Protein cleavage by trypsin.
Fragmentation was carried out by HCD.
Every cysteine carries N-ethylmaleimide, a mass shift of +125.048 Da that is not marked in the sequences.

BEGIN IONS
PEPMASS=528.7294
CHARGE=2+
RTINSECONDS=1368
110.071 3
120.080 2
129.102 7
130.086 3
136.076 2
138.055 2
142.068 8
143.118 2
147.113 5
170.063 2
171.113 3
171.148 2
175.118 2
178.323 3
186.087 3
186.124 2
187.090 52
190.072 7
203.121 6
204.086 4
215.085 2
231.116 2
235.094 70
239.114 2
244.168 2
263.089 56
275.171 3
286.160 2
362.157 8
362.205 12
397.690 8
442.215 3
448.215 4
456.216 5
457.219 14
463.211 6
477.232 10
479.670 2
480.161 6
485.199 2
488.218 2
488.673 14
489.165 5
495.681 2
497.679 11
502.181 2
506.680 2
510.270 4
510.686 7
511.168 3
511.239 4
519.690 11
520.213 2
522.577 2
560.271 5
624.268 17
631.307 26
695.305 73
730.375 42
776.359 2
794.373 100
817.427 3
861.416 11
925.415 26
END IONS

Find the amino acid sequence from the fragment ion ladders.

At charge 2+, a precursor m/z of 528.7294 gives a neutral mass of 1055.444 Da.

y ladder (C-terminus first), start = water + proton (19.018):
y1 147.113: +128.095 = K
y(n) 275.171: +128.058 = a mass that would fit Q, or A + G
y(n) 362.205: +87.034 = S
y(n) 477.232: +115.027 = D
y(n) 624.268: +147.036 = M(+15.99)
y(n) 695.305: +71.037 = A
y(n) 794.373: +99.068 = V
y(n) 925.415: +131.042 = M
From: last y ion; to: whole peptide (MH+); difference: 131.04 = M

Series: b; read from: N-terminus; start: a proton (1.007):
b2 263.089: +262.082 = a mass that would fit D + F, or D + M(+15.99), or M + M
b3 362.157: +99.068 = V

Together the steps give MMVAM[+15.9949]DS<gap 128.058>K, with each open stretch written as its mass.

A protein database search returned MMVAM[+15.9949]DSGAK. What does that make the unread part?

GA weighs 128.059, for the gap of 128.058.
Whole peptide: calculated 1055.445 Da, measured 1055.444.

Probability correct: 99%
Identified fragments: 129.102 -> y1-H2O, 130.086 -> y1-NH3, 143.118 -> int. VA-CO, 147.113 -> y1, 171.113 -> int. VA, 203.121 -> int. MV-CO, 231.116 -> int. MV, 235.094 -> a2, 263.089 -> b2, 275.171 -> y3, 362.157 -> b3, 362.205 -> y4, 397.690 -> y8++, 463.211 -> y9++, 477.232 -> y5, 520.213 -> parent-NH3++, 560.271 -> y6-CH4SO, 624.268 -> y6, 631.307 -> y7-CH4SO, 695.305 -> y7, 730.375 -> y8-CH4SO, 776.359 -> y8-H2O, 794.373 -> y8, 861.416 -> y9-CH4SO, 925.415 -> y9